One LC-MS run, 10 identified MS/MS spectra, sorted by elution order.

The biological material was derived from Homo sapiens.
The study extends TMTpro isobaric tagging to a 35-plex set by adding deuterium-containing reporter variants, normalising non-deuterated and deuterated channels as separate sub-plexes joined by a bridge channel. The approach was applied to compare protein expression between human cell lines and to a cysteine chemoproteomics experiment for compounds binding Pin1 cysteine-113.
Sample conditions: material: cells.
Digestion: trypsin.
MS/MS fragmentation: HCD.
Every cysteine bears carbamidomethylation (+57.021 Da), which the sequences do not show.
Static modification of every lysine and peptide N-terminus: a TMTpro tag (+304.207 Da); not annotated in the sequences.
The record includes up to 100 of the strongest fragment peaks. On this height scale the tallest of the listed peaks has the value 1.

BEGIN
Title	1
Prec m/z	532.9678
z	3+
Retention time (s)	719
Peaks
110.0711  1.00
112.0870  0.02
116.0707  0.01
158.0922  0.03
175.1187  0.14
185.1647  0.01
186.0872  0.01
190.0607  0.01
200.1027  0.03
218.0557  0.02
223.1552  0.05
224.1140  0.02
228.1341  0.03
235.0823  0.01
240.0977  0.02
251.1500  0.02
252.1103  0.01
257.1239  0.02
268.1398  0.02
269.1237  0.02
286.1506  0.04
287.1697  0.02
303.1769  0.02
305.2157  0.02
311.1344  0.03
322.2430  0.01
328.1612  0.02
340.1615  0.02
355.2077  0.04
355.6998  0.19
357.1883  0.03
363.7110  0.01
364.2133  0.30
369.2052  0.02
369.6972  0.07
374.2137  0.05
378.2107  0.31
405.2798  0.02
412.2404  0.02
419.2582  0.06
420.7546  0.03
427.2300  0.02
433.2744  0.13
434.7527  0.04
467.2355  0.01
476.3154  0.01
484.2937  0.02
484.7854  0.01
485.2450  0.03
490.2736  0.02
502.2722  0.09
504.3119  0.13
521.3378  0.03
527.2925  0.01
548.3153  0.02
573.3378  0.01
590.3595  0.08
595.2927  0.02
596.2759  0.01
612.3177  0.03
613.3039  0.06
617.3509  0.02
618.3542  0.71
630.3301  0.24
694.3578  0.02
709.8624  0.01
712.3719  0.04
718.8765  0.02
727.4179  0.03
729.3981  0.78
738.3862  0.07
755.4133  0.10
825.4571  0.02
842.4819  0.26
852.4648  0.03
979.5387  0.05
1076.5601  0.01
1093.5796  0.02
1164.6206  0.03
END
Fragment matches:
175.1187: y1 +R
303.1769: y2 +Q
374.2137: y3 +A
502.2722: y4 +Q
630.3301: y5 +Q
729.3981: y6 +V
842.4819: y7 +I
979.5387: y8 +H
490.2736: y8++
1093.5796: y9 +N
1164.6206: y10 +A
433.2744: b1 +Q
504.3119: b2 +A
618.3542: b3 +N
755.4133: b4 +H
378.2107: b4++
434.7527: b5++ +I
548.3153: b7++ +VQ
158.0922: y1-NH3
286.1506: y2-NH3
357.1883: y3-NH3
485.2450: y4-NH3
613.3039: y5-NH3
712.3719: y6-NH3
825.4571: y7-NH3
1076.5601: y9-NH3
738.3862: b4-NH3
369.2052: b4-H2O++
369.6972: b4-NH3++
405.2798: a1
476.3154: a2
590.3595: a3
727.4179: a4
527.2925: precursor-NH3+++
186.0872: AN internal
200.1027: QA internal
223.1552: HI-CO internal
224.1140: NH-CO internal
228.1341: VQ internal
251.1500: HI internal
252.1103: NH internal
257.1239: QQ internal
328.1612: QQA internal
427.2300: VQQA internal
110.0711: H immonium
112.0870: R-NH3 immonium
305.2157: tag ion
Best hit: QANHIVQQAQR (prob. 0.99)
Theoretical neutral mass: 1595.8817 Da
Protein's organism: Homo sapiens
Order not fixed by the main ion series: none

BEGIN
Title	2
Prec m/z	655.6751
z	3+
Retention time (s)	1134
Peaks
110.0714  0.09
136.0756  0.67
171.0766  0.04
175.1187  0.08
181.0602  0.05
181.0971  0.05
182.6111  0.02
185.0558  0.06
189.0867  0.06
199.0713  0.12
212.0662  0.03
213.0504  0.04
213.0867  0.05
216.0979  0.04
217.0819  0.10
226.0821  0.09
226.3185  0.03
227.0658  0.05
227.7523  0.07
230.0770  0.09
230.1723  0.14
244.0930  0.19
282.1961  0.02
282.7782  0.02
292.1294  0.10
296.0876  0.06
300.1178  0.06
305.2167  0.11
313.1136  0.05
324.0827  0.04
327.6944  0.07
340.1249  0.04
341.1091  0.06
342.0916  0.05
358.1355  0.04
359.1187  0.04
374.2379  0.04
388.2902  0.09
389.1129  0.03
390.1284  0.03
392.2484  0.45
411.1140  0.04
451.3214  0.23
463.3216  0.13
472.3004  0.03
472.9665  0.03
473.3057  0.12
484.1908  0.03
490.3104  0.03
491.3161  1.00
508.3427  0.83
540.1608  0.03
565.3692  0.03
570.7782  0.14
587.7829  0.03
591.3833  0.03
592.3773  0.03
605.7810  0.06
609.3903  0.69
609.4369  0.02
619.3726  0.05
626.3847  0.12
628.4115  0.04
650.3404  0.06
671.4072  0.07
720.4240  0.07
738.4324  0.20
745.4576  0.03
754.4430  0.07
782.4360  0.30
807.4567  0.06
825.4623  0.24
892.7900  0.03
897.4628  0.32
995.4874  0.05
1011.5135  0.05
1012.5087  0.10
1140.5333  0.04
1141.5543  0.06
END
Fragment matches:
451.3214: y1 +K
508.3427: y2 +G
609.3903: y3 +T
738.4324: y4 +E
825.4623: y5 +S
392.2484: b1 +S
491.3161: b2 +V
782.4360: b4 +YQ
897.4628: b5 +D
1011.5135: b6 +N
1140.5333: b7 +E
591.3833: y3-H2O
720.4240: y4-H2O
807.4567: y5-H2O
473.3057: b2-H2O
463.3216: a2
626.3847: a3
754.4430: a4
189.0867: ES-CO internal
199.0713: ES-H2O internal
216.0979: QD-CO internal
217.0819: ES internal
230.0770: DN internal
244.0930: QD internal
292.1294: YQ internal
341.1091: DNE-H2O internal
358.1355: QDN internal
359.1187: DNE internal
136.0756: Y immonium
305.2167: tag ion
Best hit: SVYQDNESETGK (prob. 0.99)
Theoretical neutral mass: 1963.9984 Da
Protein's organism: Homo sapiens
Order not fixed by the main ion series: Y3-Q4

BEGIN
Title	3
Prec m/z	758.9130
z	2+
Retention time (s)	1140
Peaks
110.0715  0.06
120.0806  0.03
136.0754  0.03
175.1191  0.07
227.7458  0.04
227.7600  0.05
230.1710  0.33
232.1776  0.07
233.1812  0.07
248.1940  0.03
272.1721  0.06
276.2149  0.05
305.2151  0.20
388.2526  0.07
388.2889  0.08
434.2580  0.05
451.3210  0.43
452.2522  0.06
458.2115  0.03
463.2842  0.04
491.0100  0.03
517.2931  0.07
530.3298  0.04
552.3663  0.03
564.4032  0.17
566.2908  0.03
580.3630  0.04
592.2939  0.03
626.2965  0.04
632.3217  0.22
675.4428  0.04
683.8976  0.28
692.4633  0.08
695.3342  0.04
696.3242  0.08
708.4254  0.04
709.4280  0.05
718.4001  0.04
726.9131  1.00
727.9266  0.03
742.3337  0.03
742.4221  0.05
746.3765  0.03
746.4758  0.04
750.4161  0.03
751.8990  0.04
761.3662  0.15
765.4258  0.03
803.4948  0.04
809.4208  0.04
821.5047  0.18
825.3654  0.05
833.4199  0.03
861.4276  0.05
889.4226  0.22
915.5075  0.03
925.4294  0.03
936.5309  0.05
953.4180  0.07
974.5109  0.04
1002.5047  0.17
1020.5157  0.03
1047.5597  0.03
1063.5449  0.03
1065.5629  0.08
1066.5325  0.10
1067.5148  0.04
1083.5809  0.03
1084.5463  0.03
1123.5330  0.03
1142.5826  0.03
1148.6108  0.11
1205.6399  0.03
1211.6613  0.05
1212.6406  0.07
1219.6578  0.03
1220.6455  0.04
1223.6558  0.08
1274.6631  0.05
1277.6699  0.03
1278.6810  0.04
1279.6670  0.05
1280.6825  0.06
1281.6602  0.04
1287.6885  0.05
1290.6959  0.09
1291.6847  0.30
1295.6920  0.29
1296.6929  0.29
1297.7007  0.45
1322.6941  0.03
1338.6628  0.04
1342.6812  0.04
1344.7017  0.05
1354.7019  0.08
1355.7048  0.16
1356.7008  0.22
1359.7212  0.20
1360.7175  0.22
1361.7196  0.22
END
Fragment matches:
451.3210: y1 +K
564.4032: y2 +L
692.4633: y3 +Q
821.5047: y4 +E
936.5309: y5 +D
1065.5629: y6 +E
452.2522: b1 +M(+15.99)
696.3242: b3 +ED
825.3654: b4 +E
953.4180: b5 +Q
675.4428: y3-NH3
803.4948: y4-H2O
1047.5597: y6-H2O
517.2931: b2-CH4SO
632.3217: b3-CH4SO
761.3662: b4-CH4SO
889.4226: b5-CH4SO
1002.5047: b6-CH4SO
925.4294: a5
726.9131: precursor-CH4SO++
305.2151: tag ion
Best hit: M(+15.99)EDEQLK (prob. 0.90)
Theoretical neutral mass: 1515.8100 Da
Protein's organism: Homo sapiens
Order not fixed by the main ion series: none

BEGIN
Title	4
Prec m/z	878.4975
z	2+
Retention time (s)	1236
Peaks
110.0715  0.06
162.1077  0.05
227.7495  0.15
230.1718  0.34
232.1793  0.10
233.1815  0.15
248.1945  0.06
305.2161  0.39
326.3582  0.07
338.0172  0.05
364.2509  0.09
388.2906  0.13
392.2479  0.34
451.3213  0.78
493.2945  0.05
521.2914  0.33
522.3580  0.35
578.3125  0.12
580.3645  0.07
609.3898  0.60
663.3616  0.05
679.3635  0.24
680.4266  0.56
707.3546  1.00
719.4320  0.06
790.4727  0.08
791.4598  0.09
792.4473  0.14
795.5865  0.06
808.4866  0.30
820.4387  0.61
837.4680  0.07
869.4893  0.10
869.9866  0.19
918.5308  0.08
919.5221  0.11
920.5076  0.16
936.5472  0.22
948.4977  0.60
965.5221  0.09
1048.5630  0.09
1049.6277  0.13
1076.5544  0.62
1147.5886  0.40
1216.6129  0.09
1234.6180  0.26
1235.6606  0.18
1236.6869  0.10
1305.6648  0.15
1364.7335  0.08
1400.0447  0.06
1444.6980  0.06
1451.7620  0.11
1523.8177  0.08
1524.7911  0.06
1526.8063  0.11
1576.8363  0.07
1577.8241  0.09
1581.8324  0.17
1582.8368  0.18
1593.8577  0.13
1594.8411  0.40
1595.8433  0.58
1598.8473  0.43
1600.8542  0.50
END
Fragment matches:
451.3213: y1 +K
522.3580: y2 +A
609.3898: y3 +S
680.4266: y4 +A
808.4866: y5 +Q
936.5472: y6 +Q
1049.6277: y7 +L
1364.7335: y10 +EGE
392.2479: b1 +S
521.2914: b2 +E
578.3125: b3 +G
707.3546: b4 +E
820.4387: b5 +L
948.4977: b6 +Q
1076.5544: b7 +Q
1147.5886: b8 +A
1234.6180: b9 +S
1305.6648: b10 +A
790.4727: y5-H2O
791.4598: y5-NH3
918.5308: y6-H2O
919.5221: y6-NH3
1216.6129: b9-H2O
364.2509: a1
493.2945: a2
679.3635: a4
792.4473: a5
920.5076: a6
1048.5630: a7
869.4893: precursor-H2O++
869.9866: precursor-NH3++
305.2161: tag ion
Best hit: SEGELQQASAK (prob. 0.90)
Theoretical neutral mass: 1754.9660 Da
Protein's organism: Homo sapiens
Order not fixed by the main ion series: none

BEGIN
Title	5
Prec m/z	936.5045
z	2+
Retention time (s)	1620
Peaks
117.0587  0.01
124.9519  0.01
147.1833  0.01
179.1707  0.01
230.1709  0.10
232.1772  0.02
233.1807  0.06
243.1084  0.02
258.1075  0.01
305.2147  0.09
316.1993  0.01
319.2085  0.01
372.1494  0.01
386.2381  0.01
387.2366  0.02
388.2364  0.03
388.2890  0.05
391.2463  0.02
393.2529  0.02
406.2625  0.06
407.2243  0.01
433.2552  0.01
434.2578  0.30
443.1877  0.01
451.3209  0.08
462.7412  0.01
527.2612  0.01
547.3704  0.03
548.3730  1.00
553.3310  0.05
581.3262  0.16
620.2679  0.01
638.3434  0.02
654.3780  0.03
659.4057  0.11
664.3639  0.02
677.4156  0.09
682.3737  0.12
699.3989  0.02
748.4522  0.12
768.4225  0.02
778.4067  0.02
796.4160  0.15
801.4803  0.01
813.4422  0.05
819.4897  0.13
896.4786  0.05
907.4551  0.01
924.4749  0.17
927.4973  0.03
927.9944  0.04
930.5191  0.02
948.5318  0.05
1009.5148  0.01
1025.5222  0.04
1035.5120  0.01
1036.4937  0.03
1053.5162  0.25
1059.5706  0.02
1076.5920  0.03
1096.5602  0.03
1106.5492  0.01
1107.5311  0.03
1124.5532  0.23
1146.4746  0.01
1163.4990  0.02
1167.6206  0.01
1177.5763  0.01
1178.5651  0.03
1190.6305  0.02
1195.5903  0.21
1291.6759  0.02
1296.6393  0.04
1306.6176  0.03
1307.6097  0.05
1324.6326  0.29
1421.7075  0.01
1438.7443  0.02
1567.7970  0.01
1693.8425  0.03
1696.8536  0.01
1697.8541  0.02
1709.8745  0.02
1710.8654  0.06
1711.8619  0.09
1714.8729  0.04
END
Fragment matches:
451.3209: y1 +K
548.3730: y2 +P
677.4156: y3 +E
748.4522: y4 +A
819.4897: y5 +A
948.5318: y6 +E
1076.5920: y7 +Q
1190.6305: y8 +N
1291.6759: y9 +T
1438.7443: y10 +F
434.2578: b1 +E
581.3262: b2 +F
682.3737: b3 +T
796.4160: b4 +N
924.4749: b5 +Q
1053.5162: b6 +E
1124.5532: b7 +A
1195.5903: b8 +A
1324.6326: b9 +E
659.4057: y3-H2O
801.4803: y5-H2O
930.5191: y6-H2O
1059.5706: y7-NH3
664.3639: b3-H2O
778.4067: b4-H2O
907.4551: b5-NH3
1035.5120: b6-H2O
1036.4937: b6-NH3
1106.5492: b7-H2O
1107.5311: b7-NH3
1177.5763: b8-H2O
1178.5651: b8-NH3
1306.6176: b9-H2O
1307.6097: b9-NH3
406.2625: a1
553.3310: a2
654.3780: a3
768.4225: a4
896.4786: a5
1025.5222: a6
1096.5602: a7
1296.6393: a9
927.4973: precursor-H2O++
927.9944: precursor-NH3++
243.1084: NQ internal
258.1075: QE internal
372.1494: NQE internal
443.1877: NQEA internal
305.2147: tag ion
Best hit: EFTNQEAAEPK (prob. 0.99)
Theoretical neutral mass: 1870.9922 Da
Protein's organism: Homo sapiens
Order not fixed by the main ion series: none

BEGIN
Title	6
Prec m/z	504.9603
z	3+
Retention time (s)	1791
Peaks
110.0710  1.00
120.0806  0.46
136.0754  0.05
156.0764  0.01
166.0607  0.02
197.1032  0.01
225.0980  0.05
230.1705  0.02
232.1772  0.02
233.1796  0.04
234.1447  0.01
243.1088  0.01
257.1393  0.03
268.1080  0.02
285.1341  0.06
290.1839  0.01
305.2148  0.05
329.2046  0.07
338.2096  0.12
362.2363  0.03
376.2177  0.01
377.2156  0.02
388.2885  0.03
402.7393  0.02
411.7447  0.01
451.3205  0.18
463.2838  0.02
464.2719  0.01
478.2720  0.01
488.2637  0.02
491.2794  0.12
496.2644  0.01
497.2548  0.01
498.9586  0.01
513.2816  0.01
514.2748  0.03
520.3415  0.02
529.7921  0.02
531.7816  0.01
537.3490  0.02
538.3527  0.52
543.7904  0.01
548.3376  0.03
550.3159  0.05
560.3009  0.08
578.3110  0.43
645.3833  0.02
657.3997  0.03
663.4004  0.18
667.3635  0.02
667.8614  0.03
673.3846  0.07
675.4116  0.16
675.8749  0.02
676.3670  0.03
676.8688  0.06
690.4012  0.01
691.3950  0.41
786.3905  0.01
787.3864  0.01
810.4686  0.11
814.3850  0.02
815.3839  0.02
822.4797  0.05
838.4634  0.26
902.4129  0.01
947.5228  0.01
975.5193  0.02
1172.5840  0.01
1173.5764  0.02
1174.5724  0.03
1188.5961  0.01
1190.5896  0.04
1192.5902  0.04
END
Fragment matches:
451.3205: y1 +K
538.3527: y2 +S
675.4116: y3 +H
338.2096: y3++
822.4797: y4 +F
411.7447: y4++
362.2363: b1 +G
491.2794: b2 +E
578.3110: b3 +S
691.3950: b4 +L
838.4634: b5 +F
975.5193: b6 +H
488.2637: b6++
531.7816: b7++ +S
520.3415: y2-H2O
657.3997: y3-H2O
329.2046: y3-H2O++
402.7393: y4-H2O++
560.3009: b3-H2O
673.3846: b4-H2O
463.2838: a2
550.3159: a3
663.4004: a4
810.4686: a5
947.5228: a6
498.9586: precursor-H2O+++
197.1032: HS-CO internal
225.0980: HS internal
257.1393: FH-CO internal
285.1341: FH internal
110.0710: H immonium
120.0806: F immonium
305.2148: tag ion
Best hit: GESLFHSK (prob. 0.99)
Theoretical neutral mass: 1511.8593 Da
Protein's organism: Homo sapiens
Order not fixed by the main ion series: none

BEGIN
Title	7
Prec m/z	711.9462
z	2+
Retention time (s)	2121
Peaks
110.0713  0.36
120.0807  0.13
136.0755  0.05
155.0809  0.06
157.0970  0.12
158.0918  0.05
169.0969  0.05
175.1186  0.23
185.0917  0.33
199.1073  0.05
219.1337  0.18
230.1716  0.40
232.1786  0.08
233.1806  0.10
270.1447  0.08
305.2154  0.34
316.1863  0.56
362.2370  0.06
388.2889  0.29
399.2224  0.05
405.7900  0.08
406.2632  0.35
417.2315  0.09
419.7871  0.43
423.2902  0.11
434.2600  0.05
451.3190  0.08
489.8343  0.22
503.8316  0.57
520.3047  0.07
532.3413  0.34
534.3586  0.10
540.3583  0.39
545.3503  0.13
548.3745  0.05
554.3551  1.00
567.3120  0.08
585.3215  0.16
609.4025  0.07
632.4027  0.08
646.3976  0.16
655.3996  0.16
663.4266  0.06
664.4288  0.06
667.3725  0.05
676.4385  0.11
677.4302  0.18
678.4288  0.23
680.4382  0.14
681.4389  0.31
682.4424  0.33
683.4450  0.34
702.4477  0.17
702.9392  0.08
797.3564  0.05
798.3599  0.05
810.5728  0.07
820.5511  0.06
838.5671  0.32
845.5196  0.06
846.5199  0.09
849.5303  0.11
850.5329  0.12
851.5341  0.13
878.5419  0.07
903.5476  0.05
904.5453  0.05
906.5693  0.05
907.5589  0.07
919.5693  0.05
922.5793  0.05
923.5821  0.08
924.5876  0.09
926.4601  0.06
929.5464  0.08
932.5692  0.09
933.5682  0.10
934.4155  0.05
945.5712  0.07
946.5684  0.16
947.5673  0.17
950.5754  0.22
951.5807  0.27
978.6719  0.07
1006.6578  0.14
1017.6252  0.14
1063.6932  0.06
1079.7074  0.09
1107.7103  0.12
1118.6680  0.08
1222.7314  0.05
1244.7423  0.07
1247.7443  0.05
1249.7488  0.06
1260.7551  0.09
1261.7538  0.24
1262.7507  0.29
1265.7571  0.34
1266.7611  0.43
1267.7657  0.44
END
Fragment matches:
219.1337: y2 +SL
316.1863: y3 +P
417.2315: y4 +T
585.3215: y6 +PA
1017.6252: y7 +K
406.2632: b1 +T
838.5671: b2 +K
1006.6578: b4 +PA
503.8316: b4++
1107.7103: b5 +T
554.3551: b5++
646.3976: b7++ +PS
399.2224: y4-H2O
567.3120: y6-H2O
820.5511: b2-H2O
545.3503: b5-H2O++
810.5728: a2
1079.7074: a5
702.9392: precursor-H2O++
270.1447: PAT internal
702.4477: KPAT internal
305.2154: tag ion
Best hit: TKPATPSL (prob. 0.98)
Theoretical neutral mass: 1421.8739 Da
Protein's organism: Homo sapiens
Order not fixed by the main ion series: P3-A4

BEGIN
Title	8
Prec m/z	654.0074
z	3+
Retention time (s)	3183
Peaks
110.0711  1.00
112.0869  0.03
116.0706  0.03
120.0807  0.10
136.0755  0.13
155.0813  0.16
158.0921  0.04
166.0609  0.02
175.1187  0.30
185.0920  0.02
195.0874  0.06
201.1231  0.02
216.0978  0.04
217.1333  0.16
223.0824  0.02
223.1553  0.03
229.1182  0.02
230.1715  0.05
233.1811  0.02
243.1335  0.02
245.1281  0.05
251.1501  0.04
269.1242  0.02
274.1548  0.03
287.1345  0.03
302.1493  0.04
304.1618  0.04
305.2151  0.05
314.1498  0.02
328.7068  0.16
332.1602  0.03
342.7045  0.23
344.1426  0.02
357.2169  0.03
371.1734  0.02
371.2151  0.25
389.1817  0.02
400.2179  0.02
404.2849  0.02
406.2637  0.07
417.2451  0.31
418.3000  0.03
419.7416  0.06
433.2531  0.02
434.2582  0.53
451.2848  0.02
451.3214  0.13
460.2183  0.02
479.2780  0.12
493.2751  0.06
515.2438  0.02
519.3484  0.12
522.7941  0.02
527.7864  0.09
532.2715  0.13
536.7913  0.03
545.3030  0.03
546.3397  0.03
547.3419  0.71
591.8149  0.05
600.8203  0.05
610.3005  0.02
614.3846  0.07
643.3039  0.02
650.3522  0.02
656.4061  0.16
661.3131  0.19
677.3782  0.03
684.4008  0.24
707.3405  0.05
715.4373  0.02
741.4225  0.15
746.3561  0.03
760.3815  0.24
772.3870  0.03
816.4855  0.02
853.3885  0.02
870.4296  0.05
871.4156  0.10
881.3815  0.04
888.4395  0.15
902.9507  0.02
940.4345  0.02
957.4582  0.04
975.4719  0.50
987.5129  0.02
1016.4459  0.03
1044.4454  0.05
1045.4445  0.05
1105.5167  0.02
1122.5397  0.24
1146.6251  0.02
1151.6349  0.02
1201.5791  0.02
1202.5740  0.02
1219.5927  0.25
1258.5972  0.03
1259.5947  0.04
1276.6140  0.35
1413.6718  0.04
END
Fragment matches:
175.1187: y1 +R
304.1618: y2 +E
417.2451: y3 +L
532.2715: y4 +D
661.3131: y5 +E
760.3815: y6 +V
888.4395: y7 +Q
975.4719: y8 +S
1122.5397: y9 +F
1219.5927: y10 +P
610.3005: y10++
1276.6140: y11 +G
1413.6718: y12 +H
707.3405: y12++
434.2582: b1 +E
547.3419: b2 +L
684.4008: b3 +H
342.7045: b3++
741.4225: b4 +G
371.2151: b4++
419.7416: b5++ +P
493.2751: b6++ +F
536.7913: b7++ +S
600.8203: b8++ +Q
650.3522: b9++ +V
772.3870: b11++ +ED
158.0921: y1-NH3
287.1345: y2-NH3
400.2179: y3-NH3
515.2438: y4-NH3
643.3039: y5-H2O
870.4296: y7-H2O
871.4156: y7-NH3
957.4582: y8-H2O
1105.5167: y9-NH3
1201.5791: y10-H2O
1202.5740: y10-NH3
1258.5972: y11-H2O
1259.5947: y11-NH3
527.7864: b7-H2O++
591.8149: b8-H2O++
406.2637: a1
519.3484: a2
656.4061: a3
155.0813: GP internal
195.0874: HG internal
201.1231: VE-CO internal
216.0978: SQ internal
217.1333: PF-CO internal
223.1553: LH-CO internal
229.1182: VE internal
243.1335: LE internal
245.1281: PF internal
251.1501: LH internal
302.1493: GPF internal
314.1498: PFS-H2O internal
332.1602: PFS internal
344.1426: VED internal
389.1817: GPFS internal
460.2183: PFSQ internal
110.0711: H immonium
112.0869: R-NH3 immonium
120.0807: F immonium
305.2151: tag ion
Best hit: ELHGPFSQVEDLER (prob. 0.99)
Theoretical neutral mass: 1959.0022 Da
Protein's organism: Homo sapiens
Order not fixed by the main ion series: none

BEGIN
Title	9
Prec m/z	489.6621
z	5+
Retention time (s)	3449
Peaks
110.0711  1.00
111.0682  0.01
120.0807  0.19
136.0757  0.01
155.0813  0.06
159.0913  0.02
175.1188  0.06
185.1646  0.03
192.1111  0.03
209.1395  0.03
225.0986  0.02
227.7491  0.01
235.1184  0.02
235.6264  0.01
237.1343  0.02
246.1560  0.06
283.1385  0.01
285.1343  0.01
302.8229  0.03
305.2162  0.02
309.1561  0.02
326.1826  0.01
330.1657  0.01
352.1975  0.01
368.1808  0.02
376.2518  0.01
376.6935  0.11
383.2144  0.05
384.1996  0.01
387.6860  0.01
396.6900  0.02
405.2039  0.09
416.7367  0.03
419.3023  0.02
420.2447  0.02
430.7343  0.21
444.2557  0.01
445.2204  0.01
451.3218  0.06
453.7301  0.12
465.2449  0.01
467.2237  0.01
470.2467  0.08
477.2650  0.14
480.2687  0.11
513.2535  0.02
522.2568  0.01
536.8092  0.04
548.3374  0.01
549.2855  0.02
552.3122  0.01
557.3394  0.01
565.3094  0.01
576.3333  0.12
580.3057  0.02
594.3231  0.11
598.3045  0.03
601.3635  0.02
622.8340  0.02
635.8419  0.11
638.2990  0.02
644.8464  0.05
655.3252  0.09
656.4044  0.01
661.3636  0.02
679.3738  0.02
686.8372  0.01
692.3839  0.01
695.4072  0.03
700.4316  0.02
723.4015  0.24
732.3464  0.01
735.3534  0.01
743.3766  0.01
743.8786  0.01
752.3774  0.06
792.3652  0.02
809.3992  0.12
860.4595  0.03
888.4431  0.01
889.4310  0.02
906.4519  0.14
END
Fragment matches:
175.1188: y1 +R
246.1560: y2 +A
383.2144: y3 +H
192.1111: y3++
470.2467: y4 +S
235.6264: y4++
598.3045: y5 +Q
655.3252: y6 +G
752.3774: y7 +P
376.6935: y7++
809.3992: y8 +G
405.2039: y8++
906.4519: y9 +P
453.7301: y9++
302.8229: y9+++
522.2568: y10++ +H
686.8372: y13++ +DTL
743.3766: y14++ +L
477.2650: b2 +GD
576.3333: b3 +V
723.4015: b4 +F
860.4595: b5 +H
430.7343: b5++
480.2687: b6++ +V
536.8092: b7++ +L
594.3231: b8++ +D
644.8464: b9++ +T
638.2990: y6-NH3
735.3534: y7-NH3
368.1808: y7-NH3++
792.3652: y8-NH3
396.6900: y8-NH3++
888.4431: y9-H2O
889.4310: y9-NH3
445.2204: y9-NH3++
513.2535: y10-H2O++
635.8419: b9-H2O++
692.3839: b10-H2O++
548.3374: a3
695.4072: a4
155.0813: PG internal
209.1395: HV-CO internal
225.0986: SH internal
235.1184: HP internal
237.1343: HV internal
283.1385: PGQ internal
285.1343: FH internal
309.1561: PGPG internal
330.1657: LDT internal
352.1975: TLH internal
384.1996: VFH internal
465.2449: HVLD internal
467.2237: DTLH internal
110.0711: H immonium
120.0807: F immonium
305.2162: tag ion
743.8786: y14++ M+1
Best hit: GDVFHVLDTLHPGPGQSHAR (prob. 0.99)
Theoretical neutral mass: 2443.2681 Da
Protein's organism: Homo sapiens
Order not fixed by the main ion series: G1-D2

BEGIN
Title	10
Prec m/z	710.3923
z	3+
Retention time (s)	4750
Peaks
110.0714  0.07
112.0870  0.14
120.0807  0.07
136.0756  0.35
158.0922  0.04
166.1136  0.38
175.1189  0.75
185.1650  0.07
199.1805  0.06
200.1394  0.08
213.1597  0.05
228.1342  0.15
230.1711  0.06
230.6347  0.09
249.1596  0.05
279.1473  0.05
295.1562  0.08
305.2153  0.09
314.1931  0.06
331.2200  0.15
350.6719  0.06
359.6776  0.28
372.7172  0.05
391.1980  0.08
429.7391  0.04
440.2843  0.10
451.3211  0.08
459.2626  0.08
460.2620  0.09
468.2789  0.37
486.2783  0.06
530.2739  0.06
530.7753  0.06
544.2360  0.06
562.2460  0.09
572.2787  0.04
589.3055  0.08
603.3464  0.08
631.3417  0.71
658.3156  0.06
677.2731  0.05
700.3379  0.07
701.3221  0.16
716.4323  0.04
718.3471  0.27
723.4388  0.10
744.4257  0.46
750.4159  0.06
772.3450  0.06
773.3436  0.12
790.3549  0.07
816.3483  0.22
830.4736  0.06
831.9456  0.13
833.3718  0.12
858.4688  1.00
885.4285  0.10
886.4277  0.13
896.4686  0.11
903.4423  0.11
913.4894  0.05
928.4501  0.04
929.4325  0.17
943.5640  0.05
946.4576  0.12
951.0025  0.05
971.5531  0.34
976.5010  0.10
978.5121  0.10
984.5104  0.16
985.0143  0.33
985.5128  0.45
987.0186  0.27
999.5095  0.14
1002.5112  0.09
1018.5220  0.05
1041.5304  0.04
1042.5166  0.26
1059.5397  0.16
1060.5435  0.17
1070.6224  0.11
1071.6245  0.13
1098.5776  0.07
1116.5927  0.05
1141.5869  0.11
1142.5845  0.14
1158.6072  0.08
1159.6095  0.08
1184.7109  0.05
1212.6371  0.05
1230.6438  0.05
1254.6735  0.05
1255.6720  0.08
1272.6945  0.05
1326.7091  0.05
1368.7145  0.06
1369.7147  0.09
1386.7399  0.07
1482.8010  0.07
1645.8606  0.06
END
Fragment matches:
175.1189: y1 +R
331.2200: y2 +R
166.1136: y2++
460.2620: y3 +E
230.6347: y3++
589.3055: y4 +E
295.1562: y4++
718.3471: y5 +E
359.6776: y5++
833.3718: y6 +D
946.4576: y7 +I
1059.5397: y8 +L
530.2739: y8++
1158.6072: y9 +V
468.2789: b1 +Y
631.3417: b2 +Y
744.4257: b3 +L
858.4688: b4 +N
971.5531: b5 +L
1070.6224: b6 +V
158.0922: y1-NH3
314.1931: y2-NH3
572.2787: y4-NH3
700.3379: y5-H2O
701.3221: y5-NH3
350.6719: y5-H2O++
816.3483: y6-NH3
928.4501: y7-H2O
929.4325: y7-NH3
1041.5304: y8-H2O
1042.5166: y8-NH3
1141.5869: y9-NH3
1254.6735: y10-NH3
1368.7145: y11-NH3
440.2843: a1
603.3464: a2
716.4323: a3
830.4736: a4
185.1650: LV-CO internal
200.1394: LN-CO internal
213.1597: LV internal
228.1342: LN internal
391.1980: YLN internal
544.2360: EEER internal
112.0870: R-NH3 immonium
136.0756: Y immonium
305.2153: tag ion
530.7753: y8++ M+1
1060.5435: y8 M+1
1071.6245: b6 M+1
1142.5845: y9-NH3 M+1
1159.6095: y9 M+1
1255.6720: y10-NH3 M+1
1369.7147: y11-NH3 M+1
Best hit: YYLNLVLIDEEERR (prob. 0.99)
Theoretical neutral mass: 2128.1489 Da
Protein's organism: Homo sapiens
Order not fixed by the main ion series: none